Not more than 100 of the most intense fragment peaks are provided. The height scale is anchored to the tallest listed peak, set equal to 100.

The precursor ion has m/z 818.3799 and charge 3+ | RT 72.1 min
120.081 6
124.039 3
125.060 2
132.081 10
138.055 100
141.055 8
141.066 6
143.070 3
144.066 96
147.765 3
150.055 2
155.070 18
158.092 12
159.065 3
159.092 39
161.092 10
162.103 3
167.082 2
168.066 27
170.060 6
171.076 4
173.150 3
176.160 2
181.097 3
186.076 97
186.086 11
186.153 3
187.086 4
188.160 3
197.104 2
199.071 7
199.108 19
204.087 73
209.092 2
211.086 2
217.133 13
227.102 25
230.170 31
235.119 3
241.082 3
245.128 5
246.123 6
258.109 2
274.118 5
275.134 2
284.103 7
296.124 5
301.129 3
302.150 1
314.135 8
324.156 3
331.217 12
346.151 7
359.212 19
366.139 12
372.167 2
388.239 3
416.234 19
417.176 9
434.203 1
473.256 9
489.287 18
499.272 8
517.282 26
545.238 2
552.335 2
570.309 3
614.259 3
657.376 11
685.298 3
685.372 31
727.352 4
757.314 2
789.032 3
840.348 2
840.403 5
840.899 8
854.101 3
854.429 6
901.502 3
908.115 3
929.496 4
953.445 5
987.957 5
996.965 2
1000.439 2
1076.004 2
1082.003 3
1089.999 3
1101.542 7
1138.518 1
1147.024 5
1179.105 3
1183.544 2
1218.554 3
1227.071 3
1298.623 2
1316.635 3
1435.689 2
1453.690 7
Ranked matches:
* [TMT6plex]-EGTPAPFGDQSHPEPESWNAA - 99%
PTMs: a TMT 6/10/11-plex tag on the N-terminus; Calculated monoisotopic mass: 2452.1134 Da; Intensity explained: 34%; Backbone bonds with an ion: 13 of 20
Interpreted peaks: {"imm. F": 120.081, "imm. W": 159.092, "y2": 161.092, "whole tag": 230.170, "y3-NH3": 258.109, "y3": 275.134, "int. PES-H2O": 296.124, "int. PFG": 302.150, "int. PES": 314.135, "int. PEP": 324.156, "a1": 331.217, "b1": 359.212, "int. WNA": 372.167, "a2": 388.239, "b2": 416.234, "int. PFGD": 417.176, "a3": 489.287, "b3-H2O": 499.272, "b3": 517.282, "int. PFGDQ": 545.238, "int. PESWN": 614.259, "a5": 657.376, "int. PESWNA": 685.298, "b5": 685.372, "b12++": 727.352, "y7-NH3": 757.314, "b14++": 840.403, "b14++ M+1": 840.899, "a7": 901.502, "b7": 929.496, "b16++": 953.445, "b17-H2O++": 987.957, "b17++": 996.965, "y9": 1000.439, "b18++": 1089.999, "b9": 1101.542, "b19-NH3++": 1138.518, "b19++": 1147.024, "precursor++": 1227.071, "b11-H2O": 1298.623, "b11": 1316.635, "b12-H2O": 1435.689, "b12": 1453.690}

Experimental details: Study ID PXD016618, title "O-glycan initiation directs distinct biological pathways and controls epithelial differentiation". organism=Homo sapiens. Sample details: run type: fraction series; strain: HaCaT; material: keratinocyte cell line; extract: Jacalin lectin enriched desialylated O-glycopeptides; method: TMT10plex, Orbitrap Fusion, HCD/ETD; mixed conditions: wild type, GALNT1 knockout, GALNT2 knockout, GALNT3 knockout (three clones each); fraction: high pH fraction 2. Proteolytic enzyme: trypsin.